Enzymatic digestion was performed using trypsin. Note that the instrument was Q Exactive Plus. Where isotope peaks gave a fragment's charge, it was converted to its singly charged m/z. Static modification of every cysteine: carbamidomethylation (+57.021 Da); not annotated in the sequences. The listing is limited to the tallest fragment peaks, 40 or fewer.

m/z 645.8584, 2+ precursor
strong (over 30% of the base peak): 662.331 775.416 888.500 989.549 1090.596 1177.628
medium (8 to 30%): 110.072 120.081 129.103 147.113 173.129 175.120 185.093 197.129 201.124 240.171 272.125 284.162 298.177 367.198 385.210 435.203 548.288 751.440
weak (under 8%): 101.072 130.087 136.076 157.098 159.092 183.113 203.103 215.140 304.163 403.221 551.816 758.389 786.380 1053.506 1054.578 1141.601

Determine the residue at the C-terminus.
Arginine [R].

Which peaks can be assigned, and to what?
* 173.13 = a2
* 175.12 = y1
* 183.11 = b2-H2O
* 185.09 = TT-H2O internal
* 197.13 = TL-H2O internal
* 201.12 = b2
* 203.10 = TT internal
* 215.14 = TL internal
* 284.16 = b3-H2O
* 304.16 = y2
* 385.21 = b4-H2O
* 403.22 = b4
* 435.20 = y3
* 548.29 = y4
* 662.33 = y5
* 758.39 = y6-NH3
* 775.42 = y6
* 888.50 = y7
* 989.55 = y8
* 1090.60 = y9
* 1177.63 = y10

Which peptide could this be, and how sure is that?
ISTTLINLMER
Conf.: confident

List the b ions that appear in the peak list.
b2 and b4.

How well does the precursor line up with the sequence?
Since the calculated m/z is 645.8579, the error works out to +0.7 ppm.

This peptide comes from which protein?
acetyl-CoA C-acyltransferase (fadA_1, A0A377LSA9), residues 217 to 227 (not unique: other genes encoding it, 1).